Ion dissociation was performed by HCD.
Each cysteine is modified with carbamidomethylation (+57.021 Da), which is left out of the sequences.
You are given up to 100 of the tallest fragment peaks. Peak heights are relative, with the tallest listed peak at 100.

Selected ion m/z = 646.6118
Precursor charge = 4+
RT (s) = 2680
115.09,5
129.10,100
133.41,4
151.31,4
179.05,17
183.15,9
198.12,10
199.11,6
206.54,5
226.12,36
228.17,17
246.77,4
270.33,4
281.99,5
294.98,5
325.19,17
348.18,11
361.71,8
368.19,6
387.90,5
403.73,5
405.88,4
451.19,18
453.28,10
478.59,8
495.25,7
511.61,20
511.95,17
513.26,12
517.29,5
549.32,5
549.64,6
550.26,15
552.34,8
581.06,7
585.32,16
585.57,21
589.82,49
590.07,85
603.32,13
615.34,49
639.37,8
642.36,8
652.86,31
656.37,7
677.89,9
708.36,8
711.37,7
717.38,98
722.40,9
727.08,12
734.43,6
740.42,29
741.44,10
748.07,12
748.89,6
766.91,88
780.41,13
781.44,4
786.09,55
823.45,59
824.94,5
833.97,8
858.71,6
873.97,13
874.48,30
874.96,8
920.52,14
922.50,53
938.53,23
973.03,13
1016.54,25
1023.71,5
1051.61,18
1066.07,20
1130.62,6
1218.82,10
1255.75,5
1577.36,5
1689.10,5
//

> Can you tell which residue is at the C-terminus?
C (cysteine).

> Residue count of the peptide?
The peptide has 24 residues.

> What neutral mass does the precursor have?
2582.418 Da, where the mass equals 4 times (m/z − 1.00728).

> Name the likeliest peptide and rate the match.
KVPQVSTPTLVEVSRNLGKVGSKC
Match confidence: 99%

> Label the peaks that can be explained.
179.05: y1, 198.12: internal PQ-28, 199.11: internal TP, 226.12: internal PQ, 228.17: b2, 325.19: internal VPQ, 361.71: b7-18^2, 368.19: y7^2, 451.19: y4, 453.28: b4, 478.59: y13^3, 511.61: y14^3, 513.26: internal PQVST, 550.26: y5, 552.34: b5, 589.82: y22^4, 590.07: y22^4 13C, 603.32: y11^2, 615.34: y17^3, 639.37: internal PTLVEV, 642.36: prec-17^4, 652.86: y12^2, 708.36: y13-18^2, 717.38: y13^2, 740.42: b7, 766.91: y14^2, 786.09: y22^3, 823.45: y15^2, 873.97: y16^2, 920.52: b9-18, 922.50: y17^2, 938.53: b9, 973.03: y18^2, 1016.54: y19^2, 1051.61: b10, 1066.07: y20^2